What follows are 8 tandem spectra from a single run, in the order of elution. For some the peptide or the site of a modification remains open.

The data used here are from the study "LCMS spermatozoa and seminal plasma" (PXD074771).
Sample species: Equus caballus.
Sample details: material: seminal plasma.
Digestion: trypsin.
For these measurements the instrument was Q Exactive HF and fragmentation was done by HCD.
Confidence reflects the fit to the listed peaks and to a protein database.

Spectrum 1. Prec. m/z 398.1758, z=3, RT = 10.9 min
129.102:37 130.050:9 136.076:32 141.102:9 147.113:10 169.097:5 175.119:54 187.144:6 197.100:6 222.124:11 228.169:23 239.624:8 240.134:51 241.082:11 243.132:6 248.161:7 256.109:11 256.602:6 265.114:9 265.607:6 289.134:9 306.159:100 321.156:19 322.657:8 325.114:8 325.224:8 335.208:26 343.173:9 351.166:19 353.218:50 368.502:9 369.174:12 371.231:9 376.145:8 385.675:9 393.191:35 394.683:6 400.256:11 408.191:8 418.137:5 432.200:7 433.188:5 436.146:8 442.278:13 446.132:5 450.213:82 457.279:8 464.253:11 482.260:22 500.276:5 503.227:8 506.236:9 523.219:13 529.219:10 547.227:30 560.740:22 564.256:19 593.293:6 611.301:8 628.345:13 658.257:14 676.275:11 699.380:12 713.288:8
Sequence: ADRYYDC[Carbamidomethyl]TK with an M+1 precursor
Chance of being right: 90%
Alternative assignments: n/a
Calculated mass: 1190.5026 Da
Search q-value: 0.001
Species: Equus caballus
Order taken from the database: none
Peaks accounted for:
* 129.102 = y1-18
* 136.076 = immonium Y
* 147.113 = y1
* 248.161 = y2
* 343.173 = b3
* 408.191 = y3
* 503.227 = y7^2
* 506.236 = b4
* 523.219 = y4
* 560.740 = y8^2

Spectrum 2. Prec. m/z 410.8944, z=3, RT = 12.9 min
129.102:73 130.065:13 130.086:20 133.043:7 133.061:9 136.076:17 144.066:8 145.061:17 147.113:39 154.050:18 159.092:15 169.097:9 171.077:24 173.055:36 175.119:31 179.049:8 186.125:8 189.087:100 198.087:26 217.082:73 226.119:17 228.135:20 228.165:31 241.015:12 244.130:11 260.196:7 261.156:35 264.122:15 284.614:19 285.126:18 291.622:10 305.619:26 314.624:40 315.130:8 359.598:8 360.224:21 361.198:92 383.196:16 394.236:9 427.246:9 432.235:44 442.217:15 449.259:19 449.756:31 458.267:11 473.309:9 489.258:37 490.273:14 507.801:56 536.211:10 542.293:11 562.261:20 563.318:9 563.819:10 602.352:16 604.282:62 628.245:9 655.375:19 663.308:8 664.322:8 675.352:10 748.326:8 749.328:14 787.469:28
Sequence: SEVQK[Carbamidomethyl]EIVNK
Chance of being right: 75%
Alternative assignments: n/a
Peaks accounted for:
* 129.102 = y1-18
* 130.086 = y1-17
* 147.113 = y1
* 189.087 = a2
* 217.082 = b2
* 244.130 = y2-17
* 261.156 = y2
* 360.224 = y3
* 394.236 = y6^2
* 449.259 = y7-18^2
* 449.756 = y7-17^2
* 458.267 = y7^2
* 473.309 = y4
* 507.801 = y8^2
* 542.293 = int EVQK[Carbamidomethyl]
* 563.318 = y9-18^2
* 563.819 = y9-18^2 isotope
* 602.352 = y5
* 787.469 = y6

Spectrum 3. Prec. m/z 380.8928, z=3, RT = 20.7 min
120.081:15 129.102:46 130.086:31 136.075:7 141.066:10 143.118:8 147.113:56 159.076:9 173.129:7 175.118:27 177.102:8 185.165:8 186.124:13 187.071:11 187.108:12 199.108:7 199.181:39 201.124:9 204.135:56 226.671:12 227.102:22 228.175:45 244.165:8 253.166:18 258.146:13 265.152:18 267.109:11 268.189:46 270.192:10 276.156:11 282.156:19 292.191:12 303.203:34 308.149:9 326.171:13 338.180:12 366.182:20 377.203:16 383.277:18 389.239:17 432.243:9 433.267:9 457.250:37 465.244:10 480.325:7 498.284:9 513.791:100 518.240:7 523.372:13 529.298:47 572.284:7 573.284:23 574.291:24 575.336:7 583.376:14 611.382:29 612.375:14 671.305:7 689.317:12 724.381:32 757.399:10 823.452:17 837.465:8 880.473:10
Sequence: IIRPMPEVGK with an M+1 precursor
Chance of being right: 99%
Alternative assignments: n/a
Calculated mass: 1138.6533 Da
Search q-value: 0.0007
Species: Equus caballus
Order taken from the database: none
Peaks accounted for:
* 129.102 = y1-18
* 130.086 = y1-17
* 147.113 = y1
* 186.124 = y2-18
* 187.108 = y2-17
* 199.181 = a2
* 204.135 = y2
* 265.152 = y5^2
* 303.203 = y3
* 326.171 = int PEV
* 383.277 = b3
* 432.243 = y4
* 457.250 = y8^2
* 480.325 = b4
* 498.284 = int IRPM
* 513.791 = y9^2
* 529.298 = y5
* 757.399 = y7
* 837.465 = b7

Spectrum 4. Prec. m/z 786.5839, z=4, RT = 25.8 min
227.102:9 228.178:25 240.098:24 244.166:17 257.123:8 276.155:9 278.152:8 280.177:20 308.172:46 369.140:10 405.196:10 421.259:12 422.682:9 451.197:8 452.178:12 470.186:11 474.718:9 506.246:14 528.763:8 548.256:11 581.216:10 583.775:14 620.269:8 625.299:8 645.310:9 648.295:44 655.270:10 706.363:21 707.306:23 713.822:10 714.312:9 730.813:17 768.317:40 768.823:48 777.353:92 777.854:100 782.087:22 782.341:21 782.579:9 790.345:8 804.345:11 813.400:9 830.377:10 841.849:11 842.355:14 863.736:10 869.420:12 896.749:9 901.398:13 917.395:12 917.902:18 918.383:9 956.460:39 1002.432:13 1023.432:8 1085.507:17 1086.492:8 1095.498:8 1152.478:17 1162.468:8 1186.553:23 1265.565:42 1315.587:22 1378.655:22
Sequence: AGSIC[Carbamidomethyl]RPAKDEC[Carbamidomethyl]DFPEFC[Carbamidomethyl]TGHSSEC[Carbamidomethyl]PK with an M+1 precursor
Chance of being right: 99%
Alternative assignments: n/a
Calculated mass: 3141.3049 Da
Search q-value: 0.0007
Species: Equus caballus
Order taken from the database: A1-R6, P7-A8, K9-D10, E11-D13, P15-E16, S23-C25, P26-K27
Peaks accounted for:
* 244.166 = y2
* 422.682 = y7^2
* 451.197 = y8^2
* 528.763 = b10^2
* 620.269 = y5
* 645.310 = b6
* 655.270 = y11^2
* 707.306 = y6
* 714.312 = b18^3
* 730.813 = b13^2
* 768.317 = y13^2
* 768.823 = y13^2 isotope
* 782.087 = prec-17^4
* 782.341 = prec-17^4 isotope
* 804.345 = b14^2
* 813.400 = b8
* 841.849 = y14^2
* 842.355 = y14^2 isotope
* 901.398 = y8
* 917.395 = b16^2
* 917.902 = b16^2 isotope
* 1002.432 = y9
* 1162.468 = y10

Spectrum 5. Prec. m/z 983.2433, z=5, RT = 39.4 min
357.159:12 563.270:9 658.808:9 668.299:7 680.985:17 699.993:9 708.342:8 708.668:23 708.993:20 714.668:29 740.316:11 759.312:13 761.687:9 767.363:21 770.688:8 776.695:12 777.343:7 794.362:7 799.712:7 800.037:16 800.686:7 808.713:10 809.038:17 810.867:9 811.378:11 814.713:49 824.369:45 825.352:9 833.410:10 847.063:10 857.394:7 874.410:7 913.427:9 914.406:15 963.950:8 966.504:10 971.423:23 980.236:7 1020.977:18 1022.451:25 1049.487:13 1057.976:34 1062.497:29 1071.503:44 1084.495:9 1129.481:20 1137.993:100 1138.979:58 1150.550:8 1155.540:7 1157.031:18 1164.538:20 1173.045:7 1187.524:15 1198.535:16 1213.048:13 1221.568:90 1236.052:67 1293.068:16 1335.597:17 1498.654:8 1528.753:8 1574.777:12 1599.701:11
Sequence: RPPNC[Carbamidomethyl]DIYK[Carbamidomethyl]DVLHC[Carbamidomethyl]TNTWNPVC[Carbamidomethyl]ATDDITYHNIC[Carbamidomethyl]TFC[Carbamidomethyl]QQK
Chance of being right: 65%
Alternative assignments: n/a
Peaks accounted for:
* 357.159 = int PVC[Carbamidomethyl]
* 563.270 = y4
* 658.808 = b10^2
* 668.299 = y10^2
* 680.985 = b16^3
* 708.342 = b11^2
* 714.668 = b17^3
* 740.316 = b6
* 776.695 = b18^3
* 794.362 = y6-17
* 811.378 = y6
* 814.713 = b19^3
* 824.369 = y20^3
* 833.410 = b13^2
* 847.063 = b20^3
* 913.427 = b14^2
* 914.406 = y14^2
* 963.950 = b15^2
* 971.423 = y7
* 1020.977 = b16^2
* 1022.451 = y16^2
* 1057.976 = y17^2
* 1062.497 = b17-18^2
* 1071.503 = b17^2
* 1084.495 = y8
* 1129.481 = y18-17^2
* 1137.993 = y18^2
* 1155.540 = b18-18^2
* 1164.538 = b18^2
* 1187.524 = y19^2
* 1198.535 = y9
* 1213.048 = b19-17^2
* 1221.568 = b19^2
* 1236.052 = y20^2
* 1293.068 = y21^2
* 1335.597 = y10
* 1498.654 = y11
* 1528.753 = b12
* 1599.701 = y12

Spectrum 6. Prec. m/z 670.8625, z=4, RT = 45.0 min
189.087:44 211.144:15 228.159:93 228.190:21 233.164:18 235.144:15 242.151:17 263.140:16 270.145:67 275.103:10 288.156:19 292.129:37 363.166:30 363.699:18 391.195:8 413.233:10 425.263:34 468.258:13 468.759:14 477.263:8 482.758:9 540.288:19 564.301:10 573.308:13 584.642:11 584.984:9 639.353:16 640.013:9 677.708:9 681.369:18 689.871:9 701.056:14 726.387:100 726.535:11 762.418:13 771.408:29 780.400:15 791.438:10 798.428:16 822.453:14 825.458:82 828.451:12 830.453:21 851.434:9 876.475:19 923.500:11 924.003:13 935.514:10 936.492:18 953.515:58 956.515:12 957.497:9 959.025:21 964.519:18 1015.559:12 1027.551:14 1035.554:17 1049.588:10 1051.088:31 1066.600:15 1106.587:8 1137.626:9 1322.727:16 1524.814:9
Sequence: STVYQALASVHSLGQALQVSVDHLR with an M+1 precursor
Chance of being right: 99%
Alternative assignments: n/a
Calculated mass: 2678.4140 Da
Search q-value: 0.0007
Species: Equus caballus
Order taken from the database: S1-T2, Y4-Q5, S9-V10, H11-L13, G14-Q15, H23-R25
Peaks accounted for:
* 189.087 = b2
* 235.144 = int VY-28
* 242.151 = int LQ
* 263.140 = int VY
* 270.145 = b3-18
* 288.156 = b3
* 292.129 = int YQ
* 363.166 = int YQA
* 363.699 = y6^2
* 391.195 = int VYQ
* 413.233 = y7^2
* 425.263 = y3
* 468.258 = y8-18^2
* 468.759 = y8-18^2 isotope
* 477.263 = y8^2
* 540.288 = y4
* 639.353 = y5
* 701.056 = y20^3
* 726.387 = y6
* 825.458 = y7
* 830.453 = y15^2
* 923.500 = y17^2
* 924.003 = y17^2 isotope
* 935.514 = y8-18
* 936.492 = y8-17
* 953.515 = y8
* 959.025 = y18^2
* 1015.559 = y19^2
* 1049.588 = y9-17
* 1051.088 = y20^2
* 1066.600 = y9
* 1106.587 = y21-17^2
* 1137.626 = y10
* 1322.727 = y12

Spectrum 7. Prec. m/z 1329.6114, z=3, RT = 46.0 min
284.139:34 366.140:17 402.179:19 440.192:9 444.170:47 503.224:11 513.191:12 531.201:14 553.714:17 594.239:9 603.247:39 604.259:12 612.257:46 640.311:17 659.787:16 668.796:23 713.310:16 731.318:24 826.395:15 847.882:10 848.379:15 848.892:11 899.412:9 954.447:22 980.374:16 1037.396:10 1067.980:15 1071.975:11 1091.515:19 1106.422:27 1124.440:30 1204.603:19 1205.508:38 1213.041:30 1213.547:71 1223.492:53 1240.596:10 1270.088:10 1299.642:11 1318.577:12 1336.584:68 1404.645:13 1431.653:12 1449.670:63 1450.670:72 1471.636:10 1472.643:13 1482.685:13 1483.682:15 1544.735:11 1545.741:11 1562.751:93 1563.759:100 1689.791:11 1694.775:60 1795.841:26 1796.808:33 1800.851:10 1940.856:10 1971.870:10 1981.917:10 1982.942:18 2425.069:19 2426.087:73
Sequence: TYHTC[Carbamidomethyl]TTDGSVLLIPWC[Carbamidomethyl]SVTPDYDLHGAWK[Carbamidomethyl]YC[Carbamidomethyl]I
Chance of being right: 70%
Alternative assignments: n/a
Peaks accounted for:
* 284.139 = int PW
* 402.179 = b3
* 444.170 = int PWC[Carbamidomethyl]
* 503.224 = b4
* 531.201 = int PWC[Carbamidomethyl]S
* 553.714 = b10-18^2
* 603.247 = b11-18^2
* 604.259 = int PDYDL
* 612.257 = b11^2
* 640.311 = y4
* 659.787 = b12-18^2
* 668.796 = b12^2
* 731.318 = int PWC[Carbamidomethyl]SVT
* 826.395 = y5
* 847.882 = y13^2
* 848.379 = y13^2 isotope
* 954.447 = y7
* 980.374 = b8
* 1037.396 = b9
* 1091.515 = y8
* 1106.422 = b10-18
* 1124.440 = b10
* 1204.603 = y9
* 1205.508 = b11-18
* 1213.041 = y19^2
* 1213.547 = y19^2 isotope
* 1223.492 = b11
* 1318.577 = b12-18
* 1336.584 = b12
* 1431.653 = b13-18
* 1449.670 = b13
* 1450.670 = b13 isotope
* 1482.685 = y11
* 1483.682 = y11 isotope
* 1544.735 = b14-18
* 1545.741 = b14-18 isotope
* 1562.751 = b14
* 1563.759 = b14 isotope
* 1694.775 = y13
* 1795.841 = y14
* 1981.917 = y16
* 2425.069 = y19

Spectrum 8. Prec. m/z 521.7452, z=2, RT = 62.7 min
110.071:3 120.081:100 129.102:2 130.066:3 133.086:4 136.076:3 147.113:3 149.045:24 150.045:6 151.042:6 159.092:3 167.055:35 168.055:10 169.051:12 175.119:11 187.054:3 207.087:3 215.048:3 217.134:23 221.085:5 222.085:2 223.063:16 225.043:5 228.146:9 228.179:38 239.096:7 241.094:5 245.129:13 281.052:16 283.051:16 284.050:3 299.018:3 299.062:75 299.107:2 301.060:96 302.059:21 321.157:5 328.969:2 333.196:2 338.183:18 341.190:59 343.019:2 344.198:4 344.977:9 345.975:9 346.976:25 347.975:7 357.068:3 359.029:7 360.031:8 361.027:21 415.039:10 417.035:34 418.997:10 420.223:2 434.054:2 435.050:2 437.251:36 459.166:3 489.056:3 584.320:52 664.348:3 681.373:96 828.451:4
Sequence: C[Pyro-carbamidomethyl]AFPFVYR
Chance of being right: 75%
Alternative assignments: n/a
Peaks accounted for:
* 120.081 = immonium F
* 136.076 = immonium Y
* 175.119 = y1
* 187.054 = a2
* 215.048 = b2
* 321.157 = y2-17
* 338.183 = y2
* 341.190 = y5^2
* 344.198 = int PFV
* 420.223 = y3-17
* 437.251 = y3
* 459.166 = b4
* 584.320 = y4
* 664.348 = y5-17
* 681.373 = y5